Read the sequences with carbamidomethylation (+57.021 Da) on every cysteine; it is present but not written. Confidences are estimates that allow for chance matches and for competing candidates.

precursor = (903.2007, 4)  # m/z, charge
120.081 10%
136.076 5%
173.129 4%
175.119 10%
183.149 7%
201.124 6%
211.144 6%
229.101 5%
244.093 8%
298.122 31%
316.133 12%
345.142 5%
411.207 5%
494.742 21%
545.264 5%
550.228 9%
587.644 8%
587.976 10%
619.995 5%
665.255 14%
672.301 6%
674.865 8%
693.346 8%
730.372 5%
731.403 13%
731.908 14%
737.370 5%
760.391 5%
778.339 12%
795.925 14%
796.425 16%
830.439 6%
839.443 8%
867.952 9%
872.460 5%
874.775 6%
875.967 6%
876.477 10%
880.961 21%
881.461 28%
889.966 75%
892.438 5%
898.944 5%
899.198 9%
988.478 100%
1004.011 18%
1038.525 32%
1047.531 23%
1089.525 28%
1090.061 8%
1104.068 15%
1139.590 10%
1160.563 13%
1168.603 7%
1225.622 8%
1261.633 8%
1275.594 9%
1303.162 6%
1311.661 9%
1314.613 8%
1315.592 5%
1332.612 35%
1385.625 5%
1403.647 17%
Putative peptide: QRLTPRPSPSPMIESTPMSIAGDATPLLDEMDR
P(correct): 0.98
PTMs: none | Elemental formula: C152H253N43O52S3 | Explained intensity: 84% | Backbone bonds with an ion: 17 of 32 | Protein match: Transcription elongation factor SPT6 (SUPT6H, Q7KZ85) | Neutral mass: 3608.774 Da | Residues whose order the peaks leave open: Q1-M12, P17-M18, P26-L27, E30-D32
What each peak is:
120.081 10% (n/a)
136.076 5% (n/a)
173.129 4% (internal SI-CO)
175.119 10% (y1)
183.149 7% (internal PL-CO)
201.124 6% (internal SI)
211.144 6% (internal PL)
229.101 5% (internal PM)
244.093 8% (internal AGD)
298.122 31% (internal SPM-H2O)
316.133 12% (internal SPM)
345.142 5% (internal GDAT)
411.207 5% (n/a)
494.742 21% (y8^2)
545.264 5% (y9^2)
550.228 9% (y4)
587.644 8% (n/a)
587.976 10% (n/a)
619.995 5% (n/a)
665.255 14% (y5)
672.301 6% (n/a)
674.865 8% (b12^2)
693.346 8% (n/a)
730.372 5% (n/a)
731.403 13% (b13^2)
731.908 14% (b13^2 13C)
737.370 5% (n/a)
760.391 5% (n/a)
778.339 12% (y6)
795.925 14% (b14^2)
796.425 16% (b14^2 13C)
830.439 6% (b15-H2O^2)
839.443 8% (b15^2)
867.952 9% (n/a)
872.460 5% (n/a)
874.775 6% (b25^3)
875.967 6% (n/a)
876.477 10% (n/a)
880.961 21% (b16-H2O^2)
881.461 28% (b16-NH3^2)
889.966 75% (b16^2)
892.438 5% (n/a)
898.944 5% (parent-NH3^4)
899.198 9% (parent-NH3^4 13C)
988.478 100% (y8)
1004.011 18% (b18^2)
1038.525 32% (b19-H2O^2)
1047.531 23% (b19^2)
1089.525 28% (y9)
1090.061 8% (n/a)
1104.068 15% (b20^2)
1139.590 10% (b21^2)
1160.563 13% (y10)
1168.603 7% (n/a)
1225.622 8% (b23^2)
1261.633 8% (n/a)
1275.594 9% (y11)
1303.162 6% (n/a)
1311.661 9% (b25^2)
1314.613 8% (y12-H2O)
1315.592 5% (y12-NH3)
1332.612 35% (y12)
1385.625 5% (y13-H2O)
1403.647 17% (y13)

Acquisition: The biological material was derived from Homo sapiens. Experimental condition: extract: whole proteome; method: triplex SILAC (light/medium/heavy), basic reversed-phase fractionation, Q Exactive; silac mix: light DMSO, medium lenalidomide 1 uM, heavy lenalidomide 10 uM; fraction: 10. The digest was prepared with trypsin. Acquired with HCD fragmentation.